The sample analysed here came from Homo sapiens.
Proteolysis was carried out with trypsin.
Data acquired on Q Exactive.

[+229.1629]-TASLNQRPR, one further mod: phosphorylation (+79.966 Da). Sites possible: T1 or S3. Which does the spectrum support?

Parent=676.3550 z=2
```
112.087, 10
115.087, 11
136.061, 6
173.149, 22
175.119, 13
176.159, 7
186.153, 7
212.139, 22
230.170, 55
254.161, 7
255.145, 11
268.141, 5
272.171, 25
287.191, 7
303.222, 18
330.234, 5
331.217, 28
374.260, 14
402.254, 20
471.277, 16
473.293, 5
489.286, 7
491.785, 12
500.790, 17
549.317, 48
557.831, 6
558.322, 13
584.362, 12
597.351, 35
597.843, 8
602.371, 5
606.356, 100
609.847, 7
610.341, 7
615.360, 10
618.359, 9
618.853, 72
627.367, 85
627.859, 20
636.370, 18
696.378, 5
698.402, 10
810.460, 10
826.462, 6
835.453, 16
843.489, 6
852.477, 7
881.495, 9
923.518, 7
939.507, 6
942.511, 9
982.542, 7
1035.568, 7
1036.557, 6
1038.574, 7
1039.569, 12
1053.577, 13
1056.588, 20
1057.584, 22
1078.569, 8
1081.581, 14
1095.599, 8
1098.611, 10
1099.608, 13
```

Result: site S3, [+229.1629]-TAS[+79.9663]LNQRPR. Evidence: b1 at 331.217 and b2 at 402.254. Fits S3. Does not fit T1.

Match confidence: 99%
Identified fragments: {"175.12": "y1", "272.17": "y2", "331.22": "b1", "402.25": "b2", "254.16": "y2-H2O", "255.15": "y2-NH3", "852.48": "y7-H3PO4", "923.52": "y8-H3PO4", "471.28": "b3-H3PO4", "584.36": "b4-H3PO4", "698.40": "b5-H3PO4", "826.46": "b6-H3PO4", "491.79": "b7-H3PO4^2", "303.22": "a1", "374.26": "a2", "627.37": "prec-H3PO4^2", "112.09": "R-NH3 immonium", "230.17": "whole tag"}